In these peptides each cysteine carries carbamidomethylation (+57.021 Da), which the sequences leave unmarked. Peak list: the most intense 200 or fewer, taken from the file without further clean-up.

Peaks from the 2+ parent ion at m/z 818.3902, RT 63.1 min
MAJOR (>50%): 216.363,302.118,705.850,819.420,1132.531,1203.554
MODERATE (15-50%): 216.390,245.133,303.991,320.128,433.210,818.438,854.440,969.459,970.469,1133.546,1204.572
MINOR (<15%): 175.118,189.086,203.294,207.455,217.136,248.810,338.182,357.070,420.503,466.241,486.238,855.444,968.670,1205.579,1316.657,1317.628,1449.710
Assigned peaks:
175.118  y1 +R
338.182  y2 +Y
466.241  y3 +Q
854.440  y7
969.459  y8 +D
1132.531  y9 +Y
1203.554  y10 +A
1316.657  y11 +L
189.086  b2 +ST
320.128  b3 +M
433.210  b4 +L
302.118  b3-H2O
486.238  b5-H2O
217.136  int(ML-CO)
245.133  int(ML)
855.444  y7 iso1
970.469  y8 iso1
Putative peptide: STMLAYDSSTLQYR [99%]
Precursor mass error: +2.9 ppm
Explained intensity: 45%
Bond coverage: 9 of 13
Observed mass: 1634.766 Da
Stretches of unproven order: S1-T2, S8-L11

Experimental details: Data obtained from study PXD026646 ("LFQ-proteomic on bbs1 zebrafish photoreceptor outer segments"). The sample originates from Danio rerio. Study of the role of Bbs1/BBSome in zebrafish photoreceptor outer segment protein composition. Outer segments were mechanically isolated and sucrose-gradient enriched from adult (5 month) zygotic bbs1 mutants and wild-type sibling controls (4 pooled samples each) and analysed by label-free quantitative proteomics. The sample: material: photoreceptor outer segments (retina); genotype: bbs1 knockout; time: adult, 5 months; extract: sucrose gradient enriched outer segments. Enzyme used for proteolysis: trypsin. Measured on Q Exactive HF (HCD).